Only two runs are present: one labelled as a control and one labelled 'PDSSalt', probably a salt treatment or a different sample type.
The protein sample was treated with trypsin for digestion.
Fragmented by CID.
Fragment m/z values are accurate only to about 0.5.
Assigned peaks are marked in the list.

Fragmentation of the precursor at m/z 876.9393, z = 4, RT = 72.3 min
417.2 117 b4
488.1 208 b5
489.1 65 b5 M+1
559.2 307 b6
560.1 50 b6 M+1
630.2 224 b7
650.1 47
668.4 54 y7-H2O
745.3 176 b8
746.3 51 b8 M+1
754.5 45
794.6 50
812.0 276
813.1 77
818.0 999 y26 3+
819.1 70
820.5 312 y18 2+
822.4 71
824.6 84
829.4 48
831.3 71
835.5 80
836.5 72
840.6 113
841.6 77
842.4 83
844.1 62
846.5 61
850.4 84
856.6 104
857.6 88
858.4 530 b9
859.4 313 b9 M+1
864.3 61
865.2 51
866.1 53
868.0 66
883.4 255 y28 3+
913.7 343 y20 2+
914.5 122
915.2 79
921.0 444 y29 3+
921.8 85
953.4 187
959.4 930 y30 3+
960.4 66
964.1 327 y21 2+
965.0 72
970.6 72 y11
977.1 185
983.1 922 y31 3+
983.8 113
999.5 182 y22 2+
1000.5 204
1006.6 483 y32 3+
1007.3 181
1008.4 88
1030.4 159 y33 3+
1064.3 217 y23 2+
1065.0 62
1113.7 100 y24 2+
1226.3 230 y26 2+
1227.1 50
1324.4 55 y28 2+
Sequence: [Acetyl]-STDAAAADIPVPQVEATADPVAETTAAAAAGDAKPAK, 90%
Modifications: acetylation on the N-terminus | Chemical formula: C149H242N40O57 | Precursor error: +0.4 ppm | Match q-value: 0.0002 | Precursor neutral mass: 3503.728 Da | Residues whose order the peaks leave open: S1-A4, P10-V11, P12-Q13, A18-D19, P20-A26, A27-K37